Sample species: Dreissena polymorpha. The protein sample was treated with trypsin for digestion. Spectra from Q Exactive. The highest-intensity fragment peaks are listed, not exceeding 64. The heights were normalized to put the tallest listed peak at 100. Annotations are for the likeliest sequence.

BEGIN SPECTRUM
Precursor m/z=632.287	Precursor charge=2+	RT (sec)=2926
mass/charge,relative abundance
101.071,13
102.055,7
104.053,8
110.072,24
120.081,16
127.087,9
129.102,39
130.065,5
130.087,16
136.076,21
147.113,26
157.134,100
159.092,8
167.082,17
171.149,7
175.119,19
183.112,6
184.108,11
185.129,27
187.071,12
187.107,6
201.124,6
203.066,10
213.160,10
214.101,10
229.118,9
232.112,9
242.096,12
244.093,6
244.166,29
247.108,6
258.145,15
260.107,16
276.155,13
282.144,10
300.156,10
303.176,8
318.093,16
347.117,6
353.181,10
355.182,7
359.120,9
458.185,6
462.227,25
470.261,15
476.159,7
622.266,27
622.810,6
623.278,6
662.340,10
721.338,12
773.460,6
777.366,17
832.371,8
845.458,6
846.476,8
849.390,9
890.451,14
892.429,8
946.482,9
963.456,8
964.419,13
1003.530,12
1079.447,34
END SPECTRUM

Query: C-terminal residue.
Lysine, K.

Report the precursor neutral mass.
1262.559 Da, the result of (m/z minus 1.00728) times 2.

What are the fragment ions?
[(157.13, "a2"), (129.10, "y1-18"), (1079.45, "y8"), (622.27, "y4"), (185.13, "b2"), (147.11, "y1"), (130.09, "y1-17"), (260.11, "internal VC[Carbamidomethyl]"), (258.15, "y2-18"), (101.07, "Imm-Q"), (276.16, "y2"), (964.42, "y7"), (721.34, "y5"), (282.14, "b3-18"), (300.16, "b3"), (232.11, "internal VC[Carbamidomethyl]-28"), (849.39, "y6"), (359.12, "internal DDQ"), (229.12, "internal LD"), (832.37, "y6-17"), (159.09, "Imm-W"), (102.06, "Imm-E"), (476.16, "internal C[Carbamidomethyl]WE"), (244.09, "internal DQ"), (458.19, "internal DDQV"), (347.12, "internal C[Carbamidomethyl]W"), (623.28, "p-18^2"), (201.12, "internal LD-28")]

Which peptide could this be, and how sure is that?
ALDDQVC[Carbamidomethyl]WEK 0.99